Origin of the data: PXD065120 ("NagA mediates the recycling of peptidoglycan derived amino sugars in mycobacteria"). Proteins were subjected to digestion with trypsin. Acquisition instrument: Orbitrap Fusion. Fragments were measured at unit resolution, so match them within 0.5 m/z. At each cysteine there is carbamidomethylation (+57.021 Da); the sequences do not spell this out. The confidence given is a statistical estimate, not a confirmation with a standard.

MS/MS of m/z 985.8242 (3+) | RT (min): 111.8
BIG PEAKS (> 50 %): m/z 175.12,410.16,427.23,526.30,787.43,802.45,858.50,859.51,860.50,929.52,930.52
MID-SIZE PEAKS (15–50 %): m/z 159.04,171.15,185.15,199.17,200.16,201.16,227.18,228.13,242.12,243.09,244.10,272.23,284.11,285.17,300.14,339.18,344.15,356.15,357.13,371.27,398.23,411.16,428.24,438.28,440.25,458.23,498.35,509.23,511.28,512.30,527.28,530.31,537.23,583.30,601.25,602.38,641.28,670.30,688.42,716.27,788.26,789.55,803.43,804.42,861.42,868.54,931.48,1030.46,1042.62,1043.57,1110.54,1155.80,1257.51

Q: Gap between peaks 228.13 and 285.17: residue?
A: For a gap of 57.04, the match is glycine (G), with residue mass 57.02.

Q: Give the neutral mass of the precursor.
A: Subtract 1.00728 from the m/z and multiply the result by 3: 2954.451 Da.

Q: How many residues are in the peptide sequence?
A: It contains 29 residues.

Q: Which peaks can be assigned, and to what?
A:
mz,ion
175.12,y1 +R
530.31,y4 +LLE
601.25,y5 +A
716.27,y6 +D
787.43,y7 +A
858.50,y8 +A
929.52,y9 +A
1042.62,y10 +L
1155.80,y11 +L
228.13,b2 +NL
285.17,b3 +G
356.15,b4 +A
427.23,b5 +A
526.30,b6 +V
511.28,b11(2+)
583.30,y5-18
339.18,b4-17
410.16,b5-17
509.23,b6-17
788.26,y7+i
1043.57,y10+i

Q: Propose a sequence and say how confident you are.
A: NLGAAVPDPGEFTDEDTALLAAADALLER
Assignment confidence: confident